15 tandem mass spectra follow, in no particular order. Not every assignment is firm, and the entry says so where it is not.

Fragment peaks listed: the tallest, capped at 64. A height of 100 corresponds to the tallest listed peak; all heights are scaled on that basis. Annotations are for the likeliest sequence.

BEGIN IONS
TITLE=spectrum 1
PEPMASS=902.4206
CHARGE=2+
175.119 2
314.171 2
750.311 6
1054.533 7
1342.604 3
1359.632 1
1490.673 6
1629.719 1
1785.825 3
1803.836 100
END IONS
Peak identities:
1803.84,parent
1054.53,y(10)
1490.67,y(14)
750.31,b(7)
1342.60,y(13)-NH3
314.17,b(3)
175.12,y(1)
1629.72,b(16)
1359.63,y(13)
Possible identities:
- LAEMPADSGYPAYLGAR + a sodium ion in place of a proton (+21.982 Da) (site open)	0.40

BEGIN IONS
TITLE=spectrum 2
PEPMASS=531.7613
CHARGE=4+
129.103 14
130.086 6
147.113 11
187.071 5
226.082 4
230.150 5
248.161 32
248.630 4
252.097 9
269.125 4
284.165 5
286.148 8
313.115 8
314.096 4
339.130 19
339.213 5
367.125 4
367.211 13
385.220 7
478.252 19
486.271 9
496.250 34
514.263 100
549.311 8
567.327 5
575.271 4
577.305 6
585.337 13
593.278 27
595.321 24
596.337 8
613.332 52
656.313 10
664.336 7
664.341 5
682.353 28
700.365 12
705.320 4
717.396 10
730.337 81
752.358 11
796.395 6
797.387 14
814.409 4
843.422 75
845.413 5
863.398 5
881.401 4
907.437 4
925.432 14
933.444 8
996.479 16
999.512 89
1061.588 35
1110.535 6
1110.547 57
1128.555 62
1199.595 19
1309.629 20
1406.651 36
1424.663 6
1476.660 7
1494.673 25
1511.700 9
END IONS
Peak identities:
514.26,b(4)
999.51,y(9)
730.34,y(6)
843.42,y(7)
1128.56,y(10)
1110.55,y(10)-H2O
613.33,b(5)
1406.65,y(13)-H2O
496.25,b(4)-H2O
248.16,y(2)
682.35,b(6)-H2O
593.28,y(5)
1494.67,y(14)-NH3
595.32,b(5)-H2O
1199.60,y(11)
478.25,y(4)
996.48,b(9)
129.10,y(1)-H2O
925.43,b(8)
797.39,b(7)-NH3
367.21,b(3)-H2O
585.34,a(5)
700.37,b(6)
147.11,y(1)
1511.70,y(14)
486.27,a(4)
313.12,internal SNQ[-17.0265]
286.15,b(2)
385.22,b(3)
796.40,b(7)-H2O
1424.66,y(13)
130.09,y(1)-NH3
230.15,y(2)-H2O
187.07,internal EG
814.41,b(7)
248.63,b(4)-H2O++
269.13,b(2)-NH3
907.44,b(8)-H2O
226.08,internal NQ[-17.0265]
575.27,y(5)-H2O
Possible identities:
- ERVEVSNQ[-17.0265]AEGVLHDTETK	0.50
- ERVEVSN[-17.0265]QAEGVLHDTETK	0.25
Same sequence; the site is what is uncertain.

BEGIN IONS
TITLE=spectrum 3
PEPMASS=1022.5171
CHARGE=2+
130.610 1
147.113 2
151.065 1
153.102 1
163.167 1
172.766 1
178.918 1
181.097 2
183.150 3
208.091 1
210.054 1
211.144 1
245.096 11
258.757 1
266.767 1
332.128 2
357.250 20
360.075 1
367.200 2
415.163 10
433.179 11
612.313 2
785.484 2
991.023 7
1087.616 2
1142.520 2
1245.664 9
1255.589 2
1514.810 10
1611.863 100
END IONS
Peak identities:
1611.86,y(17)
357.25,y(3)
245.10,b(2)
433.18,b(4)
415.16,b(4)-H2O
1514.81,y(16)
1245.66,y(13)
183.15,internal LP-CO
332.13,b(3)
367.20,internal PPTA
147.11,y(1)
181.10,b(2)-CH4SO
785.48,y(7)
211.14,internal LP
Possible identities:
- PM[+15.9949]STPPTASASAGSVESLPIK	0.80
- P[+15.9949]MSTPPTASASAGSVESLPIK	0.10
Same sequence; the site is what is uncertain.
Protein match: ubiquitinyl hydrolase 1 (LOC113501340, A0A7E5WC24)

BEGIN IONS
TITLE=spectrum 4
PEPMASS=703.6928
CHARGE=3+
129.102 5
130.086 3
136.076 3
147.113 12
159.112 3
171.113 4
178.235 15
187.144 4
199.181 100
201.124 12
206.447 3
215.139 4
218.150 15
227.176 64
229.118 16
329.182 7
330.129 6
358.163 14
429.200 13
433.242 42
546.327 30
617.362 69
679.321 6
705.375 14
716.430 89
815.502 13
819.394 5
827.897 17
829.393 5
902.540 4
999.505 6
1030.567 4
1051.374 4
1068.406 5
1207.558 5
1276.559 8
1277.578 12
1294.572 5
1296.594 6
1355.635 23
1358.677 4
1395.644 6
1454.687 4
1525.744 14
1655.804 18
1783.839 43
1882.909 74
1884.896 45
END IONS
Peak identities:
199.18,a(2)
716.43,y(7)
1882.91,y(18)
617.36,y(6)
227.18,b(2)
1783.84,y(17)
433.24,y(4)
546.33,y(5)
1355.64,y(13)
827.90,y(16)++
229.12,internal VE
218.15,y(2)
358.16,internal VEE
1525.74,y(15)
429.20,internal VEEA
815.50,y(8)
147.11,y(1)
201.12,y(2)-NH3
1276.56,b(12)-H2O
329.18,y(3)-NH3
330.13,internal EEA
129.10,y(1)-H2O
1294.57,b(12)
819.39,y(16)-NH3++
1207.56,b(11)
1454.69,y(14)
902.54,y(9)
171.11,internal AV
130.09,y(1)-NH3
Possible identities:
- LIVEEAVSDDNSVVALSQAK plus a sodium ion in place of a proton (+21.982 Da), site not determined	0.90

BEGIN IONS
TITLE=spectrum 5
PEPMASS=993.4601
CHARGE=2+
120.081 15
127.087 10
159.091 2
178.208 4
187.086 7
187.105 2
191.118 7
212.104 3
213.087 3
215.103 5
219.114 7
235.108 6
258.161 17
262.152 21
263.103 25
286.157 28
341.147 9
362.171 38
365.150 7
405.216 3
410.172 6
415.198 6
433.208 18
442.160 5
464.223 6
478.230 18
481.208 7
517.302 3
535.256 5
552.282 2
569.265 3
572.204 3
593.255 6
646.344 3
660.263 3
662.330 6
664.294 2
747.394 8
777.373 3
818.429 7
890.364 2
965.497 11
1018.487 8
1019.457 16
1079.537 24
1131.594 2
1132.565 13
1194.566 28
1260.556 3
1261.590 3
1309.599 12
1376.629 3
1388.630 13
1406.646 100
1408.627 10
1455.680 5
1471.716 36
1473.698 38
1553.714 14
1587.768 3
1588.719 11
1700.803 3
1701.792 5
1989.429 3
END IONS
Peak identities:
1406.65,y(12)
362.17,b(3)
1194.57,y(10)
263.10,b(2)
1079.54,y(9)
433.21,b(4)
120.08,Imm-F
1553.71,y(13)
1388.63,y(12)-H2O
1309.60,y(11)
965.50,y(8)
747.39,y(6)
191.12,internal AF-CO
219.11,internal AF
818.43,y(7)
415.20,b(4)-H2O
235.11,a(2)
442.16,internal PDN[+0.9840]N
215.10,internal DV
646.34,y(5)
405.22,a(4)
660.26,internal PDN[+0.9840]NFA
517.30,y(4)
213.09,internal PD
890.36,b(8)-NH3
Possible identities:
- FDVAFPDN[+0.9840]NFATEEQLK	0.98
Intensity explained: 52%; Bonds covered: 12 of 16; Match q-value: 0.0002; Protein match: DnaJ homolog subfamily A member 2-like (LOC113501015, A0A7E5WAV9)

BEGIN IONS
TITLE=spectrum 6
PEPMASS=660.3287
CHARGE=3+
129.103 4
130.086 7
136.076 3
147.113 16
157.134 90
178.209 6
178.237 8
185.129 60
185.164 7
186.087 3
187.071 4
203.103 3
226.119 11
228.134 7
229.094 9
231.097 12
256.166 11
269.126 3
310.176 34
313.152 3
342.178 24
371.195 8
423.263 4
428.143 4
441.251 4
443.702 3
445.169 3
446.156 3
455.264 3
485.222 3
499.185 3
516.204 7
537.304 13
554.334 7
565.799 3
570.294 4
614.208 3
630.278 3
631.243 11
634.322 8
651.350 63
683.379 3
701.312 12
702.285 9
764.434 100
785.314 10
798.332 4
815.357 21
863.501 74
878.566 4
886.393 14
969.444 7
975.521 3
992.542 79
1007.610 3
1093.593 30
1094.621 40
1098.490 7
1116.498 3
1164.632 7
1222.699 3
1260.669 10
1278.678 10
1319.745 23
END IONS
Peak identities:
764.43,y(6)
157.13,a(2)
992.54,y(8)
863.50,y(7)
651.35,y(5)
185.13,b(2)
310.18,y(2)
1093.59,y(9)
342.18,internal INN
815.36,b(9)
147.11,y(1)
886.39,b(10)
537.30,y(4)
701.31,b(8)
231.10,internal TE
256.17,b(3)
1260.67,y(11)-H2O
1278.68,y(11)
229.09,internal NN
634.32,y(5)-NH3
371.20,b(4)
228.13,internal IN
1164.63,y(10)
130.09,y(1)-NH3
129.10,y(1)-H2O
187.07,internal AD
423.26,y(3)
798.33,b(9)-NH3
975.52,y(8)-NH3
630.28,b(7)
203.10,internal TE-CO
136.08,Imm-Y
1116.50,b(12)
455.26,internal INNI
186.09,internal AN
Possible identities:
- ALADN[+0.9840]SGANATEVINNIYK	0.95
Intensity explained: 79%; Bonds covered: 15 of 18; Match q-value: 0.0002; Protein match: T-complex protein 1 subunit theta (LOC113498305, A0A7E5W0E1)

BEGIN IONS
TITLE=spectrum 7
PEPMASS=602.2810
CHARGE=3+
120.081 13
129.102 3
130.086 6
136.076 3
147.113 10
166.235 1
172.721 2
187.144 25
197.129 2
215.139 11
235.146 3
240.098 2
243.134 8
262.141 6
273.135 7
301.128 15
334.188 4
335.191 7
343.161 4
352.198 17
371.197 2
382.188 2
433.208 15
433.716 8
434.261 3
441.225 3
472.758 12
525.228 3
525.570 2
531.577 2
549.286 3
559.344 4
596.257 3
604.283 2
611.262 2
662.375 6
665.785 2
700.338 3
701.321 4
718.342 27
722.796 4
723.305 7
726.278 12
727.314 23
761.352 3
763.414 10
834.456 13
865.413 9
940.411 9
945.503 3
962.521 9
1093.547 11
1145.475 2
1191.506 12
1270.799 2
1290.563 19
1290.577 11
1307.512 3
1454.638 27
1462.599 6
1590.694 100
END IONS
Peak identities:
1590.69,y(14)
718.34,y(6)
187.14,a(2)
727.31,y(13)++
352.20,b(3)
433.21,y(7)++
301.13,internal HY
120.08,Imm-F
1191.51,y(11)
215.14,b(2)
1290.58,y(12)
147.11,y(1)
865.41,y(7)
940.41,b(9)
273.14,internal HY-CO
130.09,y(1)-NH3
262.14,y(2)
701.32,y(6)-NH3
334.19,b(3)-H2O
700.34,y(6)-H2O
136.08,Imm-Y
129.10,y(1)-H2O
596.26,y(11)++
197.13,b(2)-H2O
Possible identities:
- TIHYVD[-18.0106]GGDFGNREDK	0.45
- TIHYVDGGD[-18.0106]FGNREDK	0.45
Same sequence; the site is what is uncertain.

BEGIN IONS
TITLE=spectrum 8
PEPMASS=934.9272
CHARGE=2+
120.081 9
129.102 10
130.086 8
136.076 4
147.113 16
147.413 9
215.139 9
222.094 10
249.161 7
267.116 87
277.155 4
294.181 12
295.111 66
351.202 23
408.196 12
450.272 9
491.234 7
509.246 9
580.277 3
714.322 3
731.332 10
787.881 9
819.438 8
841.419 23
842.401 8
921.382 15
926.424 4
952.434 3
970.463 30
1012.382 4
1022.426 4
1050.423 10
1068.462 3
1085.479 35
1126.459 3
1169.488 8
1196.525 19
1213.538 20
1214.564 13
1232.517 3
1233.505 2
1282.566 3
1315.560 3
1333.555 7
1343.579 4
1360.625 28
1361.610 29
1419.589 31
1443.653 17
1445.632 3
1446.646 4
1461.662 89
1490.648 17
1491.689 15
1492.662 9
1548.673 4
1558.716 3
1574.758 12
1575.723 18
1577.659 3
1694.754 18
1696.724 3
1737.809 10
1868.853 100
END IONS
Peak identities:
1868.85,parent
1461.66,y(13)
267.12,a(2)
295.11,b(2)
1085.48,y(10)
1419.59,b(12)
970.46,y(9)
1360.63,y(12)
351.20,y(3)
1213.54,y(11)
1196.53,y(11)-NH3
1443.65,y(13)-H2O
147.11,y(1)
1574.76,y(14)
408.20,b(3)
294.18,y(2)
1050.42,b(8)
129.10,y(1)-H2O
1737.81,y(15)
731.33,y(13)++
787.88,y(14)++
120.08,Imm-F
509.25,b(4)
215.14,internal IT
450.27,y(4)
819.44,y(8)
130.09,y(1)-NH3
491.23,b(4)-H2O
926.42,parent-NH3++
277.16,y(2)-NH3
136.08,Imm-Y
1343.58,y(12)-NH3
1022.43,a(8)
1068.46,y(10)-NH3
Possible identities:
- MYITFQDEPTGNVGFK with a sodium ion in place of a proton (+21.982 Da); the site is not settled	0.90

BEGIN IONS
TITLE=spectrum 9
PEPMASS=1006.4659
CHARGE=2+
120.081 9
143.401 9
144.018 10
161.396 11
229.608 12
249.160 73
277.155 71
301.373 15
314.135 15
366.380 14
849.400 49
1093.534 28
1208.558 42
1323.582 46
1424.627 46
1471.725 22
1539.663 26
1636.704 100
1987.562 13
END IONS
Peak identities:
1636.70,y(13)
249.16,a(2)
277.16,b(2)
849.40,y(6)
1424.63,y(11)
1323.58,y(10)
1208.56,y(9)
1093.53,y(8)
1539.66,y(12)
314.14,internal PDT
Possible identities:
- YLVPDTN[+0.9840]DMIWQTQMR	0.99
Intensity explained: 81%; Bonds covered: 8 of 15; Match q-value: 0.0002

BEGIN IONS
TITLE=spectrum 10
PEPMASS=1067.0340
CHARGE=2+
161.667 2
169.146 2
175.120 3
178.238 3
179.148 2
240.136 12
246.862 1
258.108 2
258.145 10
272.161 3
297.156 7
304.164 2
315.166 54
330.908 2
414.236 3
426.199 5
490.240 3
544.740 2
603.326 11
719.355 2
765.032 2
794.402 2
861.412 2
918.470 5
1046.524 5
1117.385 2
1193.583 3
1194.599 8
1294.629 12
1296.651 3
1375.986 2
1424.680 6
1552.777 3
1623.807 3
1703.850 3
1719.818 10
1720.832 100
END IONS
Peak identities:
315.17,b(3)
1294.63,y(10)
240.14,b(2)-H2O
603.33,y(4)
1719.82,y(14)
258.15,b(2)
297.16,b(3)-H2O
918.47,y(7)
1046.52,y(8)
426.20,internal PAQE
490.24,y(3)
1193.58,y(9)
414.24,b(4)
175.12,y(1)
258.11,internal QE
304.16,y(2)
Possible identities:
- [+43.0058]-TLGVPAQETFQTVDLWER	0.90
Intensity explained: 49%; Bonds covered: 11 of 17; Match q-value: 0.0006

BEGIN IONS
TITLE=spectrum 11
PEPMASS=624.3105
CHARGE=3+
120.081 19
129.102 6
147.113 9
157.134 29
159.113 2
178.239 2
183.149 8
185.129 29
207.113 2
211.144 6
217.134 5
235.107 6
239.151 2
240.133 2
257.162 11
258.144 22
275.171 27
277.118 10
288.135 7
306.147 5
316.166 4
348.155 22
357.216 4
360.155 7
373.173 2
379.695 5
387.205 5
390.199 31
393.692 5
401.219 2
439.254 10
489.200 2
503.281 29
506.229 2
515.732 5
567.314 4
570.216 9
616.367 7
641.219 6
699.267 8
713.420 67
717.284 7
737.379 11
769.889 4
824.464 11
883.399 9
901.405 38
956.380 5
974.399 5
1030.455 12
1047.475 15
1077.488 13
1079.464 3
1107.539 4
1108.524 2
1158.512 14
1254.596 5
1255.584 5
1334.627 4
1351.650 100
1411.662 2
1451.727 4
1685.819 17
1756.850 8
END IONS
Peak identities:
713.42,y(6)
901.41,b(8)
390.20,y(3)
157.13,a(2)
185.13,b(2)
503.28,y(4)
275.17,y(2)
258.14,y(2)-NH3
120.08,Imm-F
1158.51,b(10)
1030.46,b(9)
257.16,y(2)-H2O
439.25,internal PIID
147.11,y(1)
883.40,b(8)-H2O
183.15,internal PI-CO
288.14,internal AFS-H2O
616.37,y(5)
129.10,y(1)-H2O
211.14,internal PI
235.11,internal FS
641.22,internal PFD[+23.9581]EQ
306.15,internal AFS
567.31,internal PIIDQ
357.22,y(6)++
207.11,internal FS-CO
373.17,y(3)-NH3
401.22,b(4)-H2O
Possible identities:
- IAFSVPFDEQPIIDQK with an aluminium ion in place of three protons (+23.958 Da) (unlocalised)	0.90
Protein match: Glyoxalase domain-containing protein 4 (LOC113491685, A0A7E5V8F7)

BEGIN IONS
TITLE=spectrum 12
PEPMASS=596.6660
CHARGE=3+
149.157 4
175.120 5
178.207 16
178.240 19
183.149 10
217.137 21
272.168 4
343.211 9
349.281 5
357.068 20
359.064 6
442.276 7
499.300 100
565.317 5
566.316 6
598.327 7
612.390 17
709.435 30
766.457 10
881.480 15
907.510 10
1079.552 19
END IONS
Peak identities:
499.30,y(5)
709.44,y(7)
217.14,a(2)
1079.55,b(10)
612.39,y(6)
881.48,y(9)
907.51,b(8)
766.46,y(8)
343.21,y(3)
442.28,y(4)
566.32,b(5)
175.12,y(1)
272.17,y(2)
Possible identities:
- MLALHELVN[+0.9840]GPLGVAPR	0.90
Intensity explained: 73%; Bonds covered: 10 of 16; Protein match: Dedicator of cytokinesis protein 1 isoform X1 (LOC113495489, A0A7E5VP45)

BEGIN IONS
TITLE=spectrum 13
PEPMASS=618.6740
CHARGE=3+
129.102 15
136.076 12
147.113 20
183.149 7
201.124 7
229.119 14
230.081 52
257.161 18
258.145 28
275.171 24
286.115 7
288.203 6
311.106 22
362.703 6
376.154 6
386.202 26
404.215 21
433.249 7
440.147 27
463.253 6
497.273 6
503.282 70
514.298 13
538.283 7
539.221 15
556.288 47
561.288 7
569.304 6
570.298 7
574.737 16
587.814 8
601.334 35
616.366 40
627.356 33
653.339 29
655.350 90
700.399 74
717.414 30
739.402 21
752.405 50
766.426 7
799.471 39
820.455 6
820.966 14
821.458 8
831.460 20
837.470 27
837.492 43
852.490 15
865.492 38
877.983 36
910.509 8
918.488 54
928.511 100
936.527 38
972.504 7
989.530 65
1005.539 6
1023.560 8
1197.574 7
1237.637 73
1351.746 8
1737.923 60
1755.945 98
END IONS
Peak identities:
655.35,b(6)
503.28,y(4)
989.53,y(9)
1737.92,y(16)-NH3
918.49,y(8)
752.41,b(7)
556.29,b(5)
837.49,a(8)
616.37,y(5)
865.49,b(8)
936.53,b(9)
877.98,y(16)++
627.36,a(6)
717.41,y(6)
258.15,y(2)-NH3
386.20,y(3)-H2O
275.17,y(2)
404.22,y(3)
831.46,y(7)
147.11,y(1)
257.16,y(2)-H2O
129.10,y(1)-H2O
229.12,internal VE
1351.75,b(13)
1023.56,b(10)
433.25,b(8)++
972.50,y(9)-NH3
201.12,internal VE-CO
1005.54,b(10)-H2O
820.46,y(15)++
569.30,b(11)++
Possible identities:
- VN[+0.9840]GQRVPIASNTIVEQK	0.98
Intensity explained: 54%; Bonds covered: 14 of 16; Protein match: Large ribosomal subunit protein uL30 (LOC113494180, A0A7E5VIM2)

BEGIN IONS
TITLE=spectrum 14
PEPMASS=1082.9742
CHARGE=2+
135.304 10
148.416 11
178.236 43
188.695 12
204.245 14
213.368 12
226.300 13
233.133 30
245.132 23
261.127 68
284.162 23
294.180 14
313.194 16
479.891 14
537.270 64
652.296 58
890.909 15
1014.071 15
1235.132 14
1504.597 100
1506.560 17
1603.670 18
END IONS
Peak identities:
1504.60,y(12)
261.13,b(2)
537.27,y(4)
652.30,y(5)
233.13,a(2)
1603.67,y(13)
294.18,y(2)
Possible identities:
- M[+15.9949]LTSIVGYNEEEMN[+0.9840]NEFK	0.85
Intensity explained: 58%; Bonds covered: 6 of 17; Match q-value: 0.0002

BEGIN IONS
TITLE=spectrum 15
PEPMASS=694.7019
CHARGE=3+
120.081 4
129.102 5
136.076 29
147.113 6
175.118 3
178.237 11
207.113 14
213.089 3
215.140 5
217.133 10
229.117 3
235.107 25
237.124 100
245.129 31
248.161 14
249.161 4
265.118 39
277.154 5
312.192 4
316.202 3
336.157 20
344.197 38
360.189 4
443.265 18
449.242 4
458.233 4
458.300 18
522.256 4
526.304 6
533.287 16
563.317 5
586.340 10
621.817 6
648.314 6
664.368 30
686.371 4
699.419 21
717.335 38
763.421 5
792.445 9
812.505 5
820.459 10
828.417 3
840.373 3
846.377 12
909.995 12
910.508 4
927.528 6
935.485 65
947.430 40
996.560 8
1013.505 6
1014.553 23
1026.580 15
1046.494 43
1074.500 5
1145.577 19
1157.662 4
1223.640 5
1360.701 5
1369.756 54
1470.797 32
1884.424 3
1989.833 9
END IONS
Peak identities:
237.12,a(2)
1369.76,y(11)
265.12,b(2)
1470.80,y(12)
136.08,Imm-Y
336.16,b(3)
458.30,y(4)
1026.58,y(8)-H2O
248.16,y(2)
792.45,y(13)++
147.11,y(1)
129.10,y(1)-H2O
1157.66,y(9)
312.19,internal LTP
449.24,internal AYLT
Possible identities:
- TYAYLTPDLW[+15.9949]RDIPLTK	0.70

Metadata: Species listed for the study: Spodoptera frugiperda and Trichoplusia ni. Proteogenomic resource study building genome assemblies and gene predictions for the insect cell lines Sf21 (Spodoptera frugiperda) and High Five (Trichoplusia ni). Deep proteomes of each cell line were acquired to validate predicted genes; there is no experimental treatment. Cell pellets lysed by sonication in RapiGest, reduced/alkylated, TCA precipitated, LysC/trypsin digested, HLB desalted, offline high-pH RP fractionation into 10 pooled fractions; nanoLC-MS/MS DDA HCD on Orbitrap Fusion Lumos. The proteins had been digested by trypsin. Fragment m/z values are singly charged equivalents where a charge could be assigned, and as recorded otherwise.